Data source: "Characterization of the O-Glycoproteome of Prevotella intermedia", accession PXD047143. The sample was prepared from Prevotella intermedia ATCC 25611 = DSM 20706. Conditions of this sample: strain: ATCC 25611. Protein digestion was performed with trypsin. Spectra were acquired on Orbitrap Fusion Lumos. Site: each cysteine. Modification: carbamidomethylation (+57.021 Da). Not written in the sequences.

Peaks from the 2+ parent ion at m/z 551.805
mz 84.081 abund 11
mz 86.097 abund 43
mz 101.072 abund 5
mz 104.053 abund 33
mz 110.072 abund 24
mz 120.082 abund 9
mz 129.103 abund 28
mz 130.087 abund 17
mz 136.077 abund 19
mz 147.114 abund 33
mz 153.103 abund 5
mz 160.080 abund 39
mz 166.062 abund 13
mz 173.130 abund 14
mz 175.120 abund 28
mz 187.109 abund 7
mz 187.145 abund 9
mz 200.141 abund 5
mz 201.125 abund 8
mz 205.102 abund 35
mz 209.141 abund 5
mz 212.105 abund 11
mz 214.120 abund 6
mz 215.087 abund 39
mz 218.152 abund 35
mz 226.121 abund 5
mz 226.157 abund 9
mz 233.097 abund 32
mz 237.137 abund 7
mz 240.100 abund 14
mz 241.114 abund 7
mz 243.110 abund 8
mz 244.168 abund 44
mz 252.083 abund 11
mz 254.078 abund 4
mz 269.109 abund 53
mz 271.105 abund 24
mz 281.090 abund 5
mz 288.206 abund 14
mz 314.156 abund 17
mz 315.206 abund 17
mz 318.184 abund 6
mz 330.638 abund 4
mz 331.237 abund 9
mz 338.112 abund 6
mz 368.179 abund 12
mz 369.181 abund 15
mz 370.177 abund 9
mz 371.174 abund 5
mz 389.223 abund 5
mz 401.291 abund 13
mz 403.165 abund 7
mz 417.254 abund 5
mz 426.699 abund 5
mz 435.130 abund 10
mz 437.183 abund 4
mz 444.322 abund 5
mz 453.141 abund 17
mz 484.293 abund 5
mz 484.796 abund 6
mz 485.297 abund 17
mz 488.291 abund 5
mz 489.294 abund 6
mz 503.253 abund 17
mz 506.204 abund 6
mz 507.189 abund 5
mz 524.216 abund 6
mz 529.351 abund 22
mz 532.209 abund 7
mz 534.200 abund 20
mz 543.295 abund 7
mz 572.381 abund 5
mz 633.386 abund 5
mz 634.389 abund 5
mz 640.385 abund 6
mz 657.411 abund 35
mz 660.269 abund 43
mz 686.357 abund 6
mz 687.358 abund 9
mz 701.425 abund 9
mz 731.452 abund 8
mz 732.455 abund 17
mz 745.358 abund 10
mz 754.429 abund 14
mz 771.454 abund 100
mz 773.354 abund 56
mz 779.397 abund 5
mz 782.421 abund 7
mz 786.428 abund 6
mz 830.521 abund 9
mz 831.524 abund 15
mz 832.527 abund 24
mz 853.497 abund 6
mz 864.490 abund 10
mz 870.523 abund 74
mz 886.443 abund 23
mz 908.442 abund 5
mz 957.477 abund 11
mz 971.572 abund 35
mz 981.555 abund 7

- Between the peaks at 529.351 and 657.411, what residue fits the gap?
  For a gap of 128.060, the match is glutamine (Q), with residue mass 128.059.

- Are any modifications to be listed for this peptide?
  Modifications to report: none.

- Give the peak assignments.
  - 175.120: y1 +R
- 288.206: y2 +I
- 401.291: y3 +L
- 529.351: y4 +Q
- 657.411: y5 +Q
- 771.454: y6 +N
- 870.523: y7 +V
- 971.572: y8 +T
- 233.097: b2 +MT
- 640.385: y5-17
- 754.429: y6-17
- 853.497: y7-17
- 215.087: b2-18
- 314.156: b3-18
- 205.102: a2
- 543.295: parent-17^2
- 86.097: immonium L/I
- 101.072: immonium Q
- 104.053: immonium M

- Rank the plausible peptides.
  MTVNQQLIR
How sure: firm

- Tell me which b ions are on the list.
  b2.

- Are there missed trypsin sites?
  No.

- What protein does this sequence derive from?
  DUF2179 domain-containing protein (PIOMA14_I_1383, A0A0S3UK74), residues 8 to 16; number of other genes with the same peptide: 4.

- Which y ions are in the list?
  y1, y2, y3, y4, y5, y6, y7 and y8.